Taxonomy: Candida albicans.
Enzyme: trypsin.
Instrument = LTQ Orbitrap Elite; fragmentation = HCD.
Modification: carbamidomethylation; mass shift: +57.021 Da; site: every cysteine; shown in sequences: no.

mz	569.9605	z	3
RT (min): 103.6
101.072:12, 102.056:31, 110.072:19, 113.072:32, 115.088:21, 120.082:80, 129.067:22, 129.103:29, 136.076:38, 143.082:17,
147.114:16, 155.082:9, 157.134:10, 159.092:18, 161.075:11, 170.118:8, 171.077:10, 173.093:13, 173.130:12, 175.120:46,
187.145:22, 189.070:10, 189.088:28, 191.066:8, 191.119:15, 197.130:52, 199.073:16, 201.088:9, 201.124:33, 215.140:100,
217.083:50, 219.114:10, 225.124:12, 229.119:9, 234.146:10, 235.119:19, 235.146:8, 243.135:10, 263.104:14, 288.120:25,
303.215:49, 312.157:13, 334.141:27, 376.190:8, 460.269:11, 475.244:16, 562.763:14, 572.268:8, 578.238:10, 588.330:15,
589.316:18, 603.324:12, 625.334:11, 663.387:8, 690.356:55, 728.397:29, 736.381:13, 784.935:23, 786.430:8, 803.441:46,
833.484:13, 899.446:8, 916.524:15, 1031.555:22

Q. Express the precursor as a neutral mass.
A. Evaluating 3 × (m/z − 1.00728) gives 1706.860 Da.

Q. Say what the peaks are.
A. 175.12 y1 +R, 303.22 y2 +K, 603.32 y5 +NAD, 690.36 y6 +S, 803.44 y7 +L, 916.52 y8 +I, 1031.56 y9 +D, 625.33 y11++ +AF, 243.14 b2 +EI, 225.12 b2-H2O, 312.16 b3-H2O, 102.06 a1, 215.14 a2, 288.12 SEA internal, 334.14 AFD internal, 376.19 FDI internal, 120.08 imm(F)

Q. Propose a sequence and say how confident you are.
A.
1. EISEAFDILSNADKR: confident